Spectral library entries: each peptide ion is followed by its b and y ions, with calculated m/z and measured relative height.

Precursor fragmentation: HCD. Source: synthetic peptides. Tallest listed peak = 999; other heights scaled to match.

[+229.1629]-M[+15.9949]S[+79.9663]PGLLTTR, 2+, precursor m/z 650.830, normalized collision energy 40
175.12 480 y1
276.17 100 y2
377.21 170 b1
490.30 130 y4
544.20 20 b2
660.40 40 y6
698.28 20 b4
757.46 999 y7
811.36 30 b5
924.45 20 b6

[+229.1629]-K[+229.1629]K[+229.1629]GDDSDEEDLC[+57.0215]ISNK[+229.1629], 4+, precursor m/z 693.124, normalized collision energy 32
289.18 20 y3++
345.72 20 y4++
372.92 30 b4+++
376.28 150 y1
411.26 70 b5+++
425.74 30 y5++
478.61 90 b7+++
490.32 290 y2
521.63 30 b8+++
558.87 80 b4++
564.64 60 b9+++
577.35 999 y3
602.98 889 b10+++
616.38 110 b5++
640.68 330 b11+++
690.43 330 y4
694.02 200 b12+++
717.41 110 b7++
731.72 20 b13+++
760.73 20 b14+++
781.94 50 b8++
846.46 80 b9++
850.47 150 y5
903.97 729 b10++
960.51 380 b11++
963.55 10 y6
1040.53 190 b12++
1097.07 10 b13++

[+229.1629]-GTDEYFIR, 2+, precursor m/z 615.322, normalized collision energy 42
175.12 999 y1
287.19 80 b1
288.20 90 y2
388.24 70 b2
435.27 60 y3
503.27 629 b3
598.33 220 y4
632.31 869 b4
727.38 270 y5
795.37 460 b5
842.40 30 y6
942.44 130 b6
943.45 70 y7

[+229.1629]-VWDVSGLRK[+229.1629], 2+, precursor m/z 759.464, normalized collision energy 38
329.24 759 b1
376.28 999 y1
444.80 490 y6++
515.32 130 b2
571.83 60 b8++
630.34 629 b3
702.48 60 y4
729.41 120 b4
789.51 80 y5
816.45 50 b5
873.47 50 b6
888.58 579 y6
1003.61 180 y7
1142.65 110 b8
1189.69 400 y8

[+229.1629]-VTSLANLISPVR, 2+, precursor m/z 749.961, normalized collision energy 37
175.12 460 y1
329.24 659 b1
371.24 180 y3
430.29 230 b2
458.27 170 y4
517.32 230 b3
571.36 140 y5
630.40 290 b4
684.44 70 y6
701.44 310 b5
798.48 160 y7
815.48 679 b6
869.52 280 y8
928.57 549 b7
982.60 160 y9
1041.65 260 b8
1069.64 340 y10
1128.68 230 b9
1170.68 999 y11
1225.74 20 b10
1324.80 100 b11

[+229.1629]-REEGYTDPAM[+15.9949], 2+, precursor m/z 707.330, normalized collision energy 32
166.05 60 y1
237.09 20 y2
334.14 110 y3
483.25 10 b6++
540.76 999 b7++
589.29 60 b8++
624.81 90 b9++
644.36 10 b3
864.44 10 b5
965.49 10 b6
1080.52 190 b7
1248.61 30 b9

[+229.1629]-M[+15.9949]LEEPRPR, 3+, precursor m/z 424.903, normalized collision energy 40
175.12 160 y1
214.64 20 y3++
263.17 999 y4++
272.17 280 y2
327.69 50 y5++
377.21 60 b1
392.21 30 y6++
448.75 50 y7++
525.33 50 y4
619.33 40 b3
654.37 10 y5
748.37 20 b4
783.41 20 y6
896.49 10 y7

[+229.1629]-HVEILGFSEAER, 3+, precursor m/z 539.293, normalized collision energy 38
175.12 170 y1
184.12 20 b1++
233.65 50 b2++
298.17 589 b3++
304.16 20 y2
354.72 170 b4++
367.23 400 b1
375.20 140 y3
439.77 20 b6++
466.30 220 b2
504.24 90 y4
591.27 330 y5
595.34 999 b3
708.42 300 b4
738.34 130 y6
795.36 669 y7
821.51 30 b5
878.53 40 b6
908.45 170 y8
1021.53 30 y9

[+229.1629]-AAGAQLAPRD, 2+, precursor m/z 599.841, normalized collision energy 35
290.15 12 y2
301.21 581 b1
372.24 302 b2
387.20 314 y3
429.27 151 b3
458.24 151 y4
500.30 325 b4
533.32 581 b9++
571.32 116 y5
628.36 999 b5
699.38 46 y6
741.45 616 b6
770.42 46 y7
812.48 627 b7
827.44 232 y8
898.47 360 y9
909.54 23 b8

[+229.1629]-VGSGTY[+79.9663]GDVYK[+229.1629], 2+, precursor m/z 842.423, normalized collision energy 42
329.24 839 b1
376.28 999 y1
386.26 500 b2
473.29 280 b3
530.31 170 b4
539.34 559 y2
631.36 160 b5
638.41 470 y3
753.43 60 y4
810.46 120 y5
874.39 20 b6
931.41 30 b7
1046.44 190 b8
1053.49 20 y6
1145.51 20 b9
1154.53 10 y7
1211.55 20 y8
1308.57 10 b10
1355.61 20 y10

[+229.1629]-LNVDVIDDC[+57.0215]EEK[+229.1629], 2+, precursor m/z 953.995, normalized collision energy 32
343.25 500 b1
376.28 666 y1
457.30 416 b2
505.32 208 y2
556.37 208 b3
671.39 999 b4
770.46 333 b5
794.39 583 y4
883.55 291 b6
909.42 500 y5
998.57 458 b7
1024.45 375 y6
1113.60 333 b8
1137.53 250 y7
1236.60 541 y8
1351.62 291 y9
1402.67 83 b10
1450.69 166 y10
1531.71 166 b11
1564.74 333 y11

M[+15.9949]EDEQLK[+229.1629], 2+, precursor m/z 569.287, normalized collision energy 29
277.09 340 b2
376.28 999 y1
392.11 260 b3
489.36 699 y2
521.15 210 b4
617.42 420 y3
649.21 140 b5
746.46 350 y4
762.30 50 b6
861.49 549 y5
990.53 50 y6

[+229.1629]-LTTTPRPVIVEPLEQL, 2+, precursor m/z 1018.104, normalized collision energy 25
260.16 102 y2
343.25 204 b1
389.20 61 y3
444.30 82 b2
545.35 82 b3
599.34 428 y5
646.40 143 b4
654.42 41 b10++
718.94 408 b11++
728.38 61 y6
767.46 61 b12++
824.01 224 b13++
888.53 795 b14++
899.55 41 b6
952.56 999 b15++
996.60 265 b7
1095.67 20 b8
1208.76 20 b9
1307.82 61 b10
1389.81 82 y12
1436.87 204 b11
1490.86 20 y13
1591.91 20 y14
1647.00 41 b13
1692.95 61 y15
1776.05 41 b14